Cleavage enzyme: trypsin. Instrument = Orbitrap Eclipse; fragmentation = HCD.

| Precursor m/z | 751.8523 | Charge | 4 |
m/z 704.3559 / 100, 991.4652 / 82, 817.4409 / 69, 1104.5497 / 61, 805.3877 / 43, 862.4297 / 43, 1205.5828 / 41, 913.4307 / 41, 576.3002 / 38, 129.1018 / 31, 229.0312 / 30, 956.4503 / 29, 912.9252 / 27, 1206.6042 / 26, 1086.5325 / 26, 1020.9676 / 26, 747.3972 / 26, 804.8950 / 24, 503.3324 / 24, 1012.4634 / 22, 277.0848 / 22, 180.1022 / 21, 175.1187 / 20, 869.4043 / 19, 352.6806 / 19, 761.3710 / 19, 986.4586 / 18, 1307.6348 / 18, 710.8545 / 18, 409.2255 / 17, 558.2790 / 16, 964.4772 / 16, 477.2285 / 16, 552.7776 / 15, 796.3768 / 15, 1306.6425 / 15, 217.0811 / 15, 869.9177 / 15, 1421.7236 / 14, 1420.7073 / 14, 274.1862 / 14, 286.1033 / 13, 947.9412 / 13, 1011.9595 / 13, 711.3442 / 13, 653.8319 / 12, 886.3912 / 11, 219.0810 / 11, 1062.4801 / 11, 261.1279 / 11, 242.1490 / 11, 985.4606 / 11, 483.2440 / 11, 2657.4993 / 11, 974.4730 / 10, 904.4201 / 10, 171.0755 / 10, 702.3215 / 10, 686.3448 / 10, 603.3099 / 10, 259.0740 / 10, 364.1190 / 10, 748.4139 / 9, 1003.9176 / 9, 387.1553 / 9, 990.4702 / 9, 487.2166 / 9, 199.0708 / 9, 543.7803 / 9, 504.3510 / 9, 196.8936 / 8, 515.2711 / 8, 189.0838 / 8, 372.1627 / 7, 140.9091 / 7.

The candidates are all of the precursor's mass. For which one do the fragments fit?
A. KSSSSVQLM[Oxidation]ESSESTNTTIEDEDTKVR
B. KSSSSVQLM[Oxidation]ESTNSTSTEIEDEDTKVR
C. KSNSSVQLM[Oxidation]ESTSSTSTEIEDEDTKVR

Option A. Matched ions (b and y): 27 for A, 21 for B and 12 for C.

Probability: 99%
Assigned peaks: 704.3559 = b7 | 991.4652 = y8 | 817.4409 = b8 | 1104.5497 = y9 | 862.4297 = y7 | 1205.5828 = y10 | 913.4307 = y16++ isotope | 576.3002 = b6 | 956.4503 = y17++ | 912.9252 = y16++ | 1086.5325 = y9-H2O | 1020.9676 = y18++ | 747.3972 = y6 | 804.8950 = y14++ | 503.3324 = y4 | 1012.4634 = y18-NH3++ | 277.0848 = M[Oxidation]E internal | 175.1187 = y1 | 869.4043 = y15++ | 352.6806 = b7++ | 761.3710 = y13++ | 1307.6348 = y11 isotope | 710.8545 = y12++ | 409.2255 = b8++ | 558.2790 = b6-H2O | 964.4772 = b9 | 477.2285 = b5 | 552.7776 = y9++ | 796.3768 = y14-NH3++ | 1306.6425 = y11 | 217.0811 = ES internal | 1420.7073 = y12 | 274.1862 = y2 | 947.9412 = y17-NH3++ | 1011.9595 = y18-H2O++ | 653.8319 = y11++ | 261.1279 = LM[Oxidation] internal | 242.1490 = QL internal | 904.4201 = y16-NH3++ | 686.3448 = b7-H2O | 603.3099 = y10++ | 259.0740 = M[Oxidation]E-H2O internal | 364.1190 = M[Oxidation]ES internal | 199.0708 = ES-H2O internal | 543.7803 = y9-H2O++